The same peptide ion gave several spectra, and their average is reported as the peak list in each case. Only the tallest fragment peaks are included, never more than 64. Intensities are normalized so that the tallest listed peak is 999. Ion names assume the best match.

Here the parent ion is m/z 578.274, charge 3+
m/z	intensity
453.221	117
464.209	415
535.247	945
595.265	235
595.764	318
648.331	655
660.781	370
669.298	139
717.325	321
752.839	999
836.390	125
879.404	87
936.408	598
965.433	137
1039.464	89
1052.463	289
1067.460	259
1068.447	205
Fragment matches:
* 453.221 = ALMH internal
* 464.209 = y4
* 535.247 = y5
* 595.265 = y11++
* 595.764 = y11++ isotope
* 648.331 = y6
* 660.781 = y12++
* 717.325 = y13++
* 752.839 = y14++
* 836.390 = y8
* 936.408 = b9-H2O
* 965.433 = y9
* 1052.463 = y10
* 1067.460 = b10-H2O
* 1068.447 = b10-H2O isotope
Top hit: EVALMHSEGMLAGEMK 99%
Modifications: none
Chemical formula: C72H121N19O24S3
Calculated monoisotopic mass: 1731.7994 Da
Cleavages seen: 10 of 15
Order not fixed by the main ion series: E1-V2, G9-M10, G13-K16

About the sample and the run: The sample material stems from Zea mays. Precursors were fragmented using CID.